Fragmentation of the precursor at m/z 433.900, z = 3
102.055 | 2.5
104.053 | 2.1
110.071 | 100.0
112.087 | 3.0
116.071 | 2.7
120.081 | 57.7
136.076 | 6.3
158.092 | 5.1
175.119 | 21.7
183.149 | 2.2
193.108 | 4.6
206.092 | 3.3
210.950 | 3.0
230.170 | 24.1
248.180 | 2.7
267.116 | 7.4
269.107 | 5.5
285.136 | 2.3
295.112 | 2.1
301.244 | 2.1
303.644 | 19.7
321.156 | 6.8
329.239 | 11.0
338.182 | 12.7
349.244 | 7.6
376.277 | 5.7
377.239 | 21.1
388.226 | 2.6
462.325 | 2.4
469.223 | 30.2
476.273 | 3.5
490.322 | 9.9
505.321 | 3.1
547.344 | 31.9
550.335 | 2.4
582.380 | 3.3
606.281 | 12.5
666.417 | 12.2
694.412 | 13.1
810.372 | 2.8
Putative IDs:
1) (+229.16)-FLGFHMYR | secure, 99%
Molecular formula: C60[13C]4H91N14[15N]O12S; Monoisotopic mass: 1298.6797 Da; Intensity explained: 88%; Bond coverage: 7 of 7; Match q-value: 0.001; Termini: one end was not made by the enzyme
Peak labels:
104.053  imm. M
110.071  imm. H
112.087  imm. R-17
120.081  imm. F
136.076  imm. Y
158.092  y1-17
175.119  y1
230.170  whole tag
267.116  int(MY-28)
269.107  int(HM)
285.136  int(FH)
295.112  int(MY)
303.644  y4^2
321.156  y2-17
338.182  y2
349.244  a1
377.239  b1
462.325  a2
469.223  y3
490.322  b2
547.344  b3
606.281  y4
666.417  a4
694.412  b4
810.372  y6

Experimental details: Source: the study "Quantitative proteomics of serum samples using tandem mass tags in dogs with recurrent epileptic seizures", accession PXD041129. The material is from Canis lupus. Sample details: material: serum. Digestion was done with trypsin. Instrument = Q Exactive.